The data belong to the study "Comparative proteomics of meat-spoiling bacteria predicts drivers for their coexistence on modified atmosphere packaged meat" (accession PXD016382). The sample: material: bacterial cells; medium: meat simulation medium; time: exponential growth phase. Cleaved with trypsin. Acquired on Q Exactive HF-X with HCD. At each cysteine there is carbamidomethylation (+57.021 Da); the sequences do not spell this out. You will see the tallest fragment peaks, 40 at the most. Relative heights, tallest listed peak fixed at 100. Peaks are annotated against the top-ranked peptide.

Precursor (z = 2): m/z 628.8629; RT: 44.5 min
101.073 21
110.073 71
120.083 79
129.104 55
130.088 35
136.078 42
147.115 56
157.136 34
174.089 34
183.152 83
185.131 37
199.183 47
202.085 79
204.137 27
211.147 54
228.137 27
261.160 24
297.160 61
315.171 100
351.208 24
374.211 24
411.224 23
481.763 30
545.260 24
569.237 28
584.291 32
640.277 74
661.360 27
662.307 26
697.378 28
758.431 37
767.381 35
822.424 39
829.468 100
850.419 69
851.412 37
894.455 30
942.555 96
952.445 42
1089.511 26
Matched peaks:
imm. H 110.073
imm. F 120.083
y1-H2O 129.104
y1-NH3 130.088
y1 147.115
internal-IA-CO 157.136
a2 174.089
internal-IA 185.131
b2 202.085
b3-H2O 297.160
b3 315.171
y6 758.431
y7 829.468
b8-H2O 894.455
y8 942.555
Proposed sequence: NSIIAFEHVVK
Match confidence: very strong
PTMs: none
Elemental formula: C58H93N15O16
Share of listed intensity explained: 50%
Bond coverage: 5 of 10
Protein: Spermidine/putrescine import ATP-binding protein PotA (potA, A0A2R8A302)
Protein's organism: Carnobacterium divergens
Precursor neutral mass: 1255.711 Da